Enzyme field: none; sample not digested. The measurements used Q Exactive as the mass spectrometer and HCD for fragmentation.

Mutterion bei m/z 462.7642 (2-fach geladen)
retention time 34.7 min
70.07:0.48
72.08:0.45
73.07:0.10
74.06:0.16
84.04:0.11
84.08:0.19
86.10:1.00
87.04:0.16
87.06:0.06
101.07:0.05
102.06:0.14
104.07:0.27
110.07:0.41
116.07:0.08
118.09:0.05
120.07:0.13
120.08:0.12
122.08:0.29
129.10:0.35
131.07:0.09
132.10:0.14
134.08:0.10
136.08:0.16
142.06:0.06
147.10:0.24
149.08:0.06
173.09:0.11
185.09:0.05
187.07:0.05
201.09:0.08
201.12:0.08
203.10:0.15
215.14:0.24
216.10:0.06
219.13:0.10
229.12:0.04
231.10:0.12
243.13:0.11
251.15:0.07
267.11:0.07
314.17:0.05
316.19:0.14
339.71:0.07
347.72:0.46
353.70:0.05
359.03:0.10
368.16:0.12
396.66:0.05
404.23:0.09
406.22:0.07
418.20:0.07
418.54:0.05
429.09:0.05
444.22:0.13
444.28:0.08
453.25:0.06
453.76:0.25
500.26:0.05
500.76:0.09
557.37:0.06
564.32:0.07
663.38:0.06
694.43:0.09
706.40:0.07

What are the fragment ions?
imm. P = 70.07 | a1 = 74.06 | imm. E-H2O = 84.04 | imm. K-NH3 = 84.08 | imm. L/I = 86.10 | imm. E = 102.06 | imm. H = 110.07 | y1 = 132.10 | int PS = 185.09 | y2-H2O = 201.12 | a2 = 203.10 | y2 = 219.13 | b2 = 231.10 | int HI = 251.15 | int EH = 267.11 | y3 = 316.19 | y6++ = 347.72 | b6++ = 353.70 | b3 = 368.16 | y4 = 444.28 | prec-H2O++ = 453.76 | y5 = 557.37 | y6 = 694.43

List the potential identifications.
* TEHIKPSL	very likely

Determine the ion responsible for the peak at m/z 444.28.
The signal at m/z 444.28 corresponds to y4, namely the last 4 residues (KPSL), charge 1+.

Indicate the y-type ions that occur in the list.
y1, y2, y3, y4, y5 and y6.

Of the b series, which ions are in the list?
b2, b3 and b6.